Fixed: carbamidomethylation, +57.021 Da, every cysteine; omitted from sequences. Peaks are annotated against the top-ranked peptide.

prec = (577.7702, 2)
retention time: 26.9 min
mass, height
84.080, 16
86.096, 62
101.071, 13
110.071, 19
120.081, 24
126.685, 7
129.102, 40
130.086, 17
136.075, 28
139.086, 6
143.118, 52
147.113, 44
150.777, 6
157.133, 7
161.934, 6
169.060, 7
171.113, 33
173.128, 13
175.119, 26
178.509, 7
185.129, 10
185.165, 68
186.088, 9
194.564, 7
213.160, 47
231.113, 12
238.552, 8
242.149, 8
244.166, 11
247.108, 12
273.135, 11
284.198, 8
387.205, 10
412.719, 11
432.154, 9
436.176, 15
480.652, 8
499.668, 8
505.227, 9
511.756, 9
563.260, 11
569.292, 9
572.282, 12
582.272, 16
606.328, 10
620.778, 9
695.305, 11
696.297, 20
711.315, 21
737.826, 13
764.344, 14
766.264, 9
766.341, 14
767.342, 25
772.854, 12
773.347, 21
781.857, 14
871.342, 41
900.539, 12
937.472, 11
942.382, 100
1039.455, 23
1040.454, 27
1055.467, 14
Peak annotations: y1 +K 147.11; y5 582.27; y6 +E 711.32; y7 +C 871.34; y7^2 436.18; y8 +A 942.38; y9 +L 1055.47; b2 +VL 213.16; b3 +A 284.20; y1-18 129.10; y1-17 130.09; a2 185.17; int(ACEA) 432.15; K-17 immonium 84.08; L/I immonium 86.10; F immonium 120.08
Top hit: VLACEACGFK (99%)
Modifications: only the fixed ones; Precursor error: -0.1 ppm; Explained intensity: 45%; Backbone bonds with an ion: 6 of 9; From protein: Bifunctional protein FolD (folD, A0A0S3UI34); Residues: 55-64; Taxon: Prevotella intermedia; Precursor neutral mass: 1153.526 Da; Stretches of unproven order: A6-F9

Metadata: Species of origin: Prevotella intermedia ATCC 25611 = DSM 20706. Recorded for this sample: strain: ATCC 25611. For digestion, trypsin was used. The instrument was Orbitrap Fusion Lumos.